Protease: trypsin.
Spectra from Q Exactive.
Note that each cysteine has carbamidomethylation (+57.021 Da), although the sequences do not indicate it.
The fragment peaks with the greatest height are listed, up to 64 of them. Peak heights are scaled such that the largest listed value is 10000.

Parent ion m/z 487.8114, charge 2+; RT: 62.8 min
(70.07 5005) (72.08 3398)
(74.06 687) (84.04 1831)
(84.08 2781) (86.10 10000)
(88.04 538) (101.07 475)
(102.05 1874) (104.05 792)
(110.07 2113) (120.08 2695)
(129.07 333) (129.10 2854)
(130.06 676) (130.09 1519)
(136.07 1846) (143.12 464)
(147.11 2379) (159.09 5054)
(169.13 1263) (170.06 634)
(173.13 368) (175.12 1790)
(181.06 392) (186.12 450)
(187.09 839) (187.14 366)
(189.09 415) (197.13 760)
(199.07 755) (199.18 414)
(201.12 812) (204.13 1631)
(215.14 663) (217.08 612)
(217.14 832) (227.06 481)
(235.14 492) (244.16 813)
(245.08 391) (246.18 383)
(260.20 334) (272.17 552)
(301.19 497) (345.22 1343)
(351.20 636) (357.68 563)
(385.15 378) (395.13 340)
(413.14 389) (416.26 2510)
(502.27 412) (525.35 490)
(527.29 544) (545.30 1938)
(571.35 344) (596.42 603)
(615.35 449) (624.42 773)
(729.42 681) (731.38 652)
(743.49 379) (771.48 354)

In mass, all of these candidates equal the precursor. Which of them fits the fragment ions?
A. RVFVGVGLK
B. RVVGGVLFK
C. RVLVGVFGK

C, RVLVGVFGK. For the b and y ions, the match counts are 2 for A, 1 for B and 6 for C.

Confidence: 0.99
Interpreted peaks: 72.08 is Imm-V, 84.08 is Imm-K-NH3, 86.10 is Imm-L/I, 120.08 is Imm-F, 129.10 is y1-H2O, 130.09 is y1-NH3, 147.11 is y1, 186.12 is y2-H2O, 204.13 is y2, 351.20 is y3, 525.35 is b5, 596.42 is a6, 624.42 is b6, 743.49 is a7, 771.48 is b7